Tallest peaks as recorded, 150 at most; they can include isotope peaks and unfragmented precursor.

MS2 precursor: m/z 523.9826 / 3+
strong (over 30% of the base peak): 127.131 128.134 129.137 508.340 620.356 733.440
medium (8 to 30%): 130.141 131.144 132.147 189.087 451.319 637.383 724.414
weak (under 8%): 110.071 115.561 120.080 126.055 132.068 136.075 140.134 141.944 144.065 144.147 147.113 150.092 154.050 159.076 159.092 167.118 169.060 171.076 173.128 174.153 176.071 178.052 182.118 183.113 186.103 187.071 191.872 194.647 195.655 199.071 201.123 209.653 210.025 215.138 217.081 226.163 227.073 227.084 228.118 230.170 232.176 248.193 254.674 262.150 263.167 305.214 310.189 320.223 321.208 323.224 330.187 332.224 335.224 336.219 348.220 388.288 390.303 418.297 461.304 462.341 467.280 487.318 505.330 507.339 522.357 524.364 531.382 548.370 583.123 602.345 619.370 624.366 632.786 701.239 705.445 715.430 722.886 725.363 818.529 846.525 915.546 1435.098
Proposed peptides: {"(+304.21)-LSDLISEGK(+304.21)": "very strong, 99%"}
Calculated monoisotopic mass: 1568.9271 Da | Error: -0.7 ppm | Share of listed intensity explained: 87% | Backbone bonds with an ion: 8 of 8 | Observed mass: 1568.926 Da | Residues whose order the peaks leave open: none
Fragment annotation:
b_3: 620.356
b_4: 733.440
reporter: 128.134
y_2: 508.340
reporter: 129.137
reporter: 127.131
reporter: 131.144
y_4: 724.414
reporter: 130.141
reporter: 132.147
int. SE-CO: 189.087
y_1: 451.319
y_3: 637.383
b_1: 418.297
int. SE: 217.081
a_4: 705.445
intact tag: 305.214
b_5: 846.525
y_2++: 254.674
y_3-H2O: 619.370
b_6-H2O: 915.546
int. IS-H2O: 183.113
b_2: 505.330
a_1: 390.303
int. IS: 201.123
y_1++: 226.163
b_3-H2O: 602.345
int. SE-H2O: 199.071
y_3-H2O++: 310.189
int. EG-CO: 159.076
a_5: 818.529
b_4-H2O: 715.430
y_6-NH3++: 467.280
int. IS-CO: 173.128
b_2-H2O: 487.318
int. EG-H2O: 169.060
int. EG: 187.071

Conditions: The proteins had been digested by trypsin. MS instrument: Orbitrap Exploris 480. Fragments with a clear isotope pattern were recalculated as singly charged ions.